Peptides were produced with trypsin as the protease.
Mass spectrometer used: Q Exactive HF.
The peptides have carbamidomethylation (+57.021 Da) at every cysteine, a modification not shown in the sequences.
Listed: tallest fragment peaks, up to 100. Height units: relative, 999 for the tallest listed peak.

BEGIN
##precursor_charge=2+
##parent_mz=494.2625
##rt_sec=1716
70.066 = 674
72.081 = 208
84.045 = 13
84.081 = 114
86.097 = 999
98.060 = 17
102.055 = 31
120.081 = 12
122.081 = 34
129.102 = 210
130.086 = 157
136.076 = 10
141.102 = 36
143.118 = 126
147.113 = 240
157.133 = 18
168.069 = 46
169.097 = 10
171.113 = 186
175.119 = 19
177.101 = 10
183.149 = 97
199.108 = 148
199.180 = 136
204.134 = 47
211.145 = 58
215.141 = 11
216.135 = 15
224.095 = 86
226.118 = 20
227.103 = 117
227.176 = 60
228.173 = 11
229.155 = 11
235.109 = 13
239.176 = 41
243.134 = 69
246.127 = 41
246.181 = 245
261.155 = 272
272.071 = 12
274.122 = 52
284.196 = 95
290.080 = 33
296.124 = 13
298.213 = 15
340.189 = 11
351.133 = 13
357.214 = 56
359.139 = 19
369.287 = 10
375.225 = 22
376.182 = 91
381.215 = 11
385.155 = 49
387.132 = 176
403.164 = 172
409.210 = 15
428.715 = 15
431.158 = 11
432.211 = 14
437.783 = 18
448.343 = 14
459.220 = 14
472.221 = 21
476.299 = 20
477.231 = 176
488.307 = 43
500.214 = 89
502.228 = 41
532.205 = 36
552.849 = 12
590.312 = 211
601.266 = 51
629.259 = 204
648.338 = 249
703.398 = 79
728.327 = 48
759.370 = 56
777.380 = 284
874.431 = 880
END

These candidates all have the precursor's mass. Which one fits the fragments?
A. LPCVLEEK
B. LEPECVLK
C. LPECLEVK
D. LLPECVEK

C, namely LPECLEVK.

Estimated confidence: near certain, 99%
Marked peaks: imm L/I at 86.10, y7 at 874.43, imm P at 70.07, y6 at 777.38, y5 at 648.34, y2 at 246.18, y1 at 147.11, y1-H2O at 129.10, imm V at 72.08, int PECLE at 629.26, int PEC at 387.13, int ECL at 403.16, y1-NH3 at 130.09, int PE-CO at 199.11, int PE at 227.10, imm K-NH3 at 84.08, a2 at 183.15, b4 at 500.21, int LE at 243.13, b2 at 211.15, y3-H2O at 357.21, y6-H2O at 759.37, int CL at 274.12, int ECL-H2O at 385.16, int PECLEV at 728.33, y4 at 488.31, int CL-CO at 246.13, int ECLE at 532.21, int EC at 290.08, imm E at 102.06, y3 at 375.23, a4 at 472.22, y7-H2O^2+ at 428.72, imm E-H2O at 84.05, int EC-H2O at 272.07, y2-NH3 at 229.16, b3 at 340.19